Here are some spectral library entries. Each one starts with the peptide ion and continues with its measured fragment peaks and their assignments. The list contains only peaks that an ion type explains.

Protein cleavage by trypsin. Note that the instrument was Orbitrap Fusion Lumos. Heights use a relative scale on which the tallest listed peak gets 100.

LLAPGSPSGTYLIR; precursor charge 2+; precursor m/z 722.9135
(127.087 : 2) "internal PG-28"
(136.076 : 7) "immonium Y"
(141.103 : 5) "internal AP-28"
(145.061 : 2) "internal GS"
(155.082 : 16) "internal PG"
(157.098 : 3) "internal SP-28"
(169.097 : 5) "internal AP"
(175.120 : 13) "y1"
(185.093 : 3) "internal SP"
(199.181 : 32) "a2"
(224.105 : 4) "internal PGS-18"
(226.118 : 3) "internal APG"
(227.176 : 43) "b2"
(242.114 : 23) "internal PGS"
(298.212 : 6) "b3"
(313.152 : 6) "internal APGS"
(401.291 : 3) "y3"
(444.752 : 3) "y8-18^2"
(453.758 : 20) "y8^2"
(488.269 : 22) "y9-18^2"
(497.275 : 7) "y9^2"
(564.355 : 4) "y4"
(565.306 : 10) "y11-18^2"
(574.311 : 46) "y11^2"
(600.823 : 3) "y12-18^2"
(609.830 : 13) "y12^2"
(665.404 : 2) "y5"
(809.451 : 17) "y7"
(906.506 : 100) "y8"
(993.536 : 18) "y9"
(1050.559 : 40) "y10"
(1130.573 : 3) "y11-17"
(1147.612 : 80) "y11"
(1218.645 : 17) "y12"
Estimated confidence: 0.99

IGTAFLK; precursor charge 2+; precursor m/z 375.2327
(84.081 : 4) "immonium K-17"
(86.097 : 100) "immonium L/I"
(120.081 : 15) "immonium F"
(129.103 : 11) "y1-18"
(130.087 : 6) "y1-17"
(143.118 : 5) "a2"
(147.113 : 15) "y1"
(159.077 : 2) "internal GT"
(171.113 : 6) "b2"
(173.093 : 3) "internal TA"
(191.118 : 3) "internal AF-28"
(212.104 : 19) "internal GTA-18"
(219.113 : 3) "internal AF"
(230.115 : 11) "internal GTA"
(233.166 : 5) "internal FL-28"
(242.187 : 3) "y2-18"
(260.198 : 19) "y2"
(261.161 : 2) "internal FL"
(309.686 : 2) "y6-18^2"
(320.162 : 6) "internal TAF"
(325.189 : 2) "b4-18"
(343.202 : 2) "b4"
(377.183 : 10) "internal GTAF"
(407.267 : 11) "y3"
(462.273 : 5) "a5"
(472.258 : 6) "b5-18"
(478.304 : 6) "y4"
(490.268 : 2) "b5"
(579.352 : 6) "y5"
(618.365 : 10) "y6-18"
(636.373 : 30) "y6"
Estimated confidence: 0.99